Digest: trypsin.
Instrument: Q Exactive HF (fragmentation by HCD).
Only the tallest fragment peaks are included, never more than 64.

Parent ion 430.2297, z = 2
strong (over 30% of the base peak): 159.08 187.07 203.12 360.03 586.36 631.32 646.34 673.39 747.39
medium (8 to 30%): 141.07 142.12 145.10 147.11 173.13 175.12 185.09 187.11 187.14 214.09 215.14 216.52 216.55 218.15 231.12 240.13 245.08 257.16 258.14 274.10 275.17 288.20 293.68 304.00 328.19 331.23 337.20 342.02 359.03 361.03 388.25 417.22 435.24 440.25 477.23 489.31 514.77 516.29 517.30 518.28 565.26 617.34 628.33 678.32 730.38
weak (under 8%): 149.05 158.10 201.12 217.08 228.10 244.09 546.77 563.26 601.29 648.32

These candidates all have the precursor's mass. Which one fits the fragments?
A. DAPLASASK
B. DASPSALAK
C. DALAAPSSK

Answer B: DASPSALAK. How many b and y ions match? 4 for A, 10 for B and 4 for C.

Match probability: 0.99
Fragment assignments:
ion	m/z
y1	147.11
a2	159.08
b2	187.07
y2-NH3	201.12
y2	218.15
b3	274.10
y6²⁺	293.68
y7-H2O²⁺	328.19
y3	331.23
y7²⁺	337.20
internal PSALA	440.25
y5	489.31
y6	586.36
y7	673.39